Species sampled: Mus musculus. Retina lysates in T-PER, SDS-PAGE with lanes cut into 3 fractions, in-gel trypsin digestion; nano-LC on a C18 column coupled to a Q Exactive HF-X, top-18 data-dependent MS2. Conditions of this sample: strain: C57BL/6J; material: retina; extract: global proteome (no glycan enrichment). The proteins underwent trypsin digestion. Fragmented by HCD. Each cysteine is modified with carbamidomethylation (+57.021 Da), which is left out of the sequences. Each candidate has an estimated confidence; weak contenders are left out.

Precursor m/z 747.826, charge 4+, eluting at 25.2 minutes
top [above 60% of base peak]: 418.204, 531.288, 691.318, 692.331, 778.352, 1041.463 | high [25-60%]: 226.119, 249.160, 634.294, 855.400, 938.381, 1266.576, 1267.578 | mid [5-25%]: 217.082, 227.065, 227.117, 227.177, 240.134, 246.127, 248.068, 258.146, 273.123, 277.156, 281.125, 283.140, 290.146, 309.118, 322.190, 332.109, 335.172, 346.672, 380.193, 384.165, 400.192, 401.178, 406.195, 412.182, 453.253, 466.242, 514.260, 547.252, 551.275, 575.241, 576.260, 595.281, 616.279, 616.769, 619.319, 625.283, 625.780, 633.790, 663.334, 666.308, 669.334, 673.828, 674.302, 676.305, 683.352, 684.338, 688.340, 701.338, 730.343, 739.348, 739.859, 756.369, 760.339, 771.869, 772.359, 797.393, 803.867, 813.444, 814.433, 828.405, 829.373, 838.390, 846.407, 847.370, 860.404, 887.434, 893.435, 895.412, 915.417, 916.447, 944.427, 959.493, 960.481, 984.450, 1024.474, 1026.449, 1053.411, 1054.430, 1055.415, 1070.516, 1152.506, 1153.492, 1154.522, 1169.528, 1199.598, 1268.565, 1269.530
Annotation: 249.160 = a2 | 273.123 = y2-17 | 277.156 = b2 | 290.146 = y2 | 332.109 = int. SED | 400.192 = y3-18 | 401.178 = y3-17 | 406.195 = b3 | 418.204 = y3 | 514.260 = y4-17 | 531.288 = y4 | 663.334 = b5 | 673.828 = b11^2+ | 674.302 = y5-17 | 691.318 = y5 | 730.343 = b12-18^2+ | 739.348 = b12^2+ | 760.339 = b6-18 | 778.352 = b6 | 803.867 = b13^2+ | 860.404 = b14^2+ | 895.412 = b15-17^2+ | 915.417 = b7 | 938.381 = y7 | 1053.411 = y8 | 1199.598 = b10
Top hit: LYEKEDHKGVM(+15.99)MELSEDCSCIQDR [fairly high, 85%]; alternatively LYEKEDHKGVMM(+15.99)ELSEDCSCIQDR [very low, 15%]
Elemental formula: C121H194N34O46S4
Calculated mass: 2987.2769 Da
Bonds covered: 16 of 23
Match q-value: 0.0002
Protein's organism: Mus musculus